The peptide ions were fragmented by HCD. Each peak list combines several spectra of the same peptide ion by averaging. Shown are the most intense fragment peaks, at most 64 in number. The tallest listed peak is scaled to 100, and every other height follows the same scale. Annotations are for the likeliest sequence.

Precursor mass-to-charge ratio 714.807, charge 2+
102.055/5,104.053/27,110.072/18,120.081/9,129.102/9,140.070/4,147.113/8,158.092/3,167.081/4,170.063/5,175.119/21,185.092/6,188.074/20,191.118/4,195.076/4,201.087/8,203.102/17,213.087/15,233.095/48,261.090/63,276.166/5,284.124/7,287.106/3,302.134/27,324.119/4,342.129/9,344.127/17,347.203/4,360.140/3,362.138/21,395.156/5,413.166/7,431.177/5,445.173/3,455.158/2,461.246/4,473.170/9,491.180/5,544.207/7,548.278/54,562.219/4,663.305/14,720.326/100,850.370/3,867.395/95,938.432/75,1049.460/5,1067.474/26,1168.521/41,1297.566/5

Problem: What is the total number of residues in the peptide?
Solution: Length: 13 residues.

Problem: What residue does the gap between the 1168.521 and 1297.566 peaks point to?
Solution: The observed gap, 129.045, agrees with the residue mass of glutamate (E), 129.043.

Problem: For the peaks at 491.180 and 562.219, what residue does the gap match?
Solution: Spacing 71.039 -> alanine (A), residue mass 71.037.

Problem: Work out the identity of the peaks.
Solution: 102.055: immonium E | 104.053: immonium M | 120.081: immonium F | 158.092: y1-NH3 | 175.119: y1 | 201.087: internal-EA | 233.095: a2 | 261.090: b2 | 276.166: y2 | 284.124: internal-TEA-H2O | 302.134: internal-TEA | 342.129: internal-ETE-H2O | 344.127: b3-H2O | 347.203: y3 | 360.140: internal-ETE | 362.138: b3 | 431.177: internal-ETEA | 461.246: y4 | 473.170: b4-H2O | 491.180: b4 | 544.207: b5-H2O | 548.278: y5 | 562.219: b5 | 663.305: y6 | 720.326: y7 | 850.370: y8-NH3 | 867.395: y8 | 938.432: y9 | 1049.460: y10-H2O | 1067.474: y10 | 1168.521: y11 | 1297.566: y12

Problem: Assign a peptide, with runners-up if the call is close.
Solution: {"METEAFGDSNATR": "99%"}

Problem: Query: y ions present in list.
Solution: y1, y2, y3, y4, y5, y6, y7, y8, y9, y10, y11 and y12.